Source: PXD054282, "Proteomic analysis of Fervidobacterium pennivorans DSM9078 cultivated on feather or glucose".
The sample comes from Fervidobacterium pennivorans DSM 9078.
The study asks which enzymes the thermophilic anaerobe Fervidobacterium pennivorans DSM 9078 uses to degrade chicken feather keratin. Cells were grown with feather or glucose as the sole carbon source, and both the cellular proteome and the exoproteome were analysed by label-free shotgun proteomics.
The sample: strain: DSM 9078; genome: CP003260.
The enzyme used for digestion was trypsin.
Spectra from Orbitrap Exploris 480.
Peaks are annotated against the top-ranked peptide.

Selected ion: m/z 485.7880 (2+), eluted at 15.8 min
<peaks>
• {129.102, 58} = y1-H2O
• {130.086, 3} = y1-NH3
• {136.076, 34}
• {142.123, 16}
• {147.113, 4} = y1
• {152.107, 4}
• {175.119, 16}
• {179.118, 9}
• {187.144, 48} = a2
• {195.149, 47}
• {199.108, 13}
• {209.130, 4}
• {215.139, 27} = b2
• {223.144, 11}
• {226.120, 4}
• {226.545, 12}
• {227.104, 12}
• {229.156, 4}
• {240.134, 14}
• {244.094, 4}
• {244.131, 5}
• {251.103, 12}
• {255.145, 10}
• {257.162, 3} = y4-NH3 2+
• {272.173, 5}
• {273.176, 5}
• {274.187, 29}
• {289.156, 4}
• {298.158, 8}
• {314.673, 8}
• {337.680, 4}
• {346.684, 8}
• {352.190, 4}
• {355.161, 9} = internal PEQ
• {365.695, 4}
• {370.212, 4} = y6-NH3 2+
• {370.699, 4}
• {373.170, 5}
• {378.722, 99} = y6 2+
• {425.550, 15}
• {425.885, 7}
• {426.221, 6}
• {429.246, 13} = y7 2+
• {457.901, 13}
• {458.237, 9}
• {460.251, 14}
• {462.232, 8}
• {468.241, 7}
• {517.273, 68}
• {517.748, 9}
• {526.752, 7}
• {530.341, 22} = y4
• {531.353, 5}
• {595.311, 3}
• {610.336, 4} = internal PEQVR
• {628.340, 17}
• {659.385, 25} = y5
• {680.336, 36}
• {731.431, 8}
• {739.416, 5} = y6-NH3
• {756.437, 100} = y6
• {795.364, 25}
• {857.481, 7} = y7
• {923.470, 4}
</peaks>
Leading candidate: ITPEQVRK
Confidence: 99%
Modifications: none | Error: +0.7 ppm | Matched intensity: 43% | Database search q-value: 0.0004 | Protein match: Redox-sensing transcriptional repressor Rex (rex, H9UBT4) | Order not shown by the fragments: Q5-R7